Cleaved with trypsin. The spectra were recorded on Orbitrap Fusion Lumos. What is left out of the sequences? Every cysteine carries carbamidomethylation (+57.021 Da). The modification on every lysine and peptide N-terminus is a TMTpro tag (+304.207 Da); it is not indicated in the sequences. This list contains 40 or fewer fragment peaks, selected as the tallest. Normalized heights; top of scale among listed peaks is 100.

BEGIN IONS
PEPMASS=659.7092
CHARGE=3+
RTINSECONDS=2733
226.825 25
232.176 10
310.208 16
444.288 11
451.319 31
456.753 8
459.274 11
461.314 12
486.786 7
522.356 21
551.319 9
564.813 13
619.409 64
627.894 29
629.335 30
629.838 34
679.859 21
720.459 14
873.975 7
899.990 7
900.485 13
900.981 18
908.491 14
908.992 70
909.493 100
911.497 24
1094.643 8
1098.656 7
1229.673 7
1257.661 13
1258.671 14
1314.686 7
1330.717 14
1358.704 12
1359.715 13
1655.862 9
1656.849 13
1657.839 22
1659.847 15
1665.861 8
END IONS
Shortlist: {"RPWQGAQETPAK": "confident, 99%"}
Modifications: only the fixed ones
Molecular formula: C76[13C]14H143N21[15N]4O24
Calculated mass: 1976.1089 Da
Precursor mass error: -1.6 ppm
Matched intensity: 43%
Bonds covered: 6 of 11
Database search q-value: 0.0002
Neutral mass: 1976.106 Da
Fragment annotation: y3^2 (310.208), y1 (451.319), b5-NH3^2 (456.753), b1 (461.314), y2 (522.356), b7^2 (564.813), y3 (619.409), b8^2 (629.335), b8^2 13C (629.838), b9^2 (679.859), y4 (720.459), a8 (1229.673), b8 (1257.661), b8 13C (1258.671), a9 (1330.717), b9 (1358.704), b9 13C (1359.715)